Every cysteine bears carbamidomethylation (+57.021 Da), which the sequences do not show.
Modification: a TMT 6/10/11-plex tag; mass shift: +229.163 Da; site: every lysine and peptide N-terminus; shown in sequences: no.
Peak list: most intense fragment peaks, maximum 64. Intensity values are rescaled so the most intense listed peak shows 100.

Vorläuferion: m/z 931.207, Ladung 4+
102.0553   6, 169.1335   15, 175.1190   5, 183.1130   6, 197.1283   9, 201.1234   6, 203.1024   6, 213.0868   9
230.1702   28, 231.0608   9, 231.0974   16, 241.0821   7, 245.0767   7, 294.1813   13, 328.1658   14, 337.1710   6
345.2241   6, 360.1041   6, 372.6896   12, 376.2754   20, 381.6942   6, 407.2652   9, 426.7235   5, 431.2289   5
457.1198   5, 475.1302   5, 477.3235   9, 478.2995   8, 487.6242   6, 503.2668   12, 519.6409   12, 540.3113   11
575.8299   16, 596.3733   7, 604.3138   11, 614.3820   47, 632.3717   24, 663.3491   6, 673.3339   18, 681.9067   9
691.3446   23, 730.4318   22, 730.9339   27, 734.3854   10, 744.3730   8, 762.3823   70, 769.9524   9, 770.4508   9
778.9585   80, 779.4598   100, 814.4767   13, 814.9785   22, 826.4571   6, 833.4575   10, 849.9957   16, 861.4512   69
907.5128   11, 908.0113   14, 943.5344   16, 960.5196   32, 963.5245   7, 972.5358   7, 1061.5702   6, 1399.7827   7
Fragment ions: {"376.2754": "y1 +K", "477.3235": "y2 +T", "614.3820": "y3 +H", "826.4571": "y5 +PD", "540.3113": "y7++ +PR", "575.8299": "y8++ +A", "632.3717": "y9++ +I", "681.9067": "y10++ +V", "730.4318": "y11++ +P", "778.9585": "y12++ +P", "519.6409": "y12+++", "814.4767": "y13++ +A", "849.9957": "y14++ +A", "907.5128": "y15++ +D", "503.2668": "b3 +GSE", "604.3138": "b4 +T", "691.3446": "b5 +S", "762.3823": "b6 +A", "861.4512": "b7 +V", "960.5196": "b8 +V", "1061.5702": "b9 +T", "596.3733": "y3-H2O", "769.9524": "y12-H2O++", "770.4508": "y12-NH3++", "963.5245": "y16-NH3++", "673.3339": "b5-H2O", "744.3730": "b6-H2O", "663.3491": "a5", "734.3854": "a6", "833.4575": "a7", "169.1335": "internal PV-CO", "183.1130": "internal VT-H2O", "197.1283": "internal PV", "201.1234": "internal VT", "203.1024": "internal ET-CO", "213.0868": "internal PD", "231.0608": "internal DD", "231.0974": "internal ET", "245.0767": "internal ED", "294.1813": "internal PPV", "360.1041": "internal EDD", "407.2652": "internal PPVI", "475.1302": "internal EDDD", "478.2995": "internal PPVIA", "102.0553": "Imm-E", "230.1702": "tag ion", "730.9339": "y11++ isotope", "779.4598": "y12++ isotope", "814.9785": "y13++ isotope", "908.0113": "y15++ isotope"}
Potential peptides:
- GSETSAVVTEEDDDDEDAAPPVIAPRPDHTK (99%)
Source protein: Serine/threonine-protein kinase PAK 2 (Pak2, Q8CIN4)
Protein positions: 161-191
Species: Mus musculus
Neutral mass: 3720.799 Da
Order not fixed by the main ion series: G1-E3, E10-E16, P25-R26, P27-D28

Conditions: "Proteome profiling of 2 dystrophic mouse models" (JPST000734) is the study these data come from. Sample: Mus musculus. Conditions of this sample: strain: C57BL/6 background; material: tibialis anterior muscle; health: mixed: healthy and Duchenne muscular dystrophy models; time: 16 weeks of age; multiplexed genotypes: wild type, mdx, mdx52 (3 mice each); fraction: IEF fraction 16. The protease here was trypsin. Fragmentation: HCD; instrument: Q Exactive.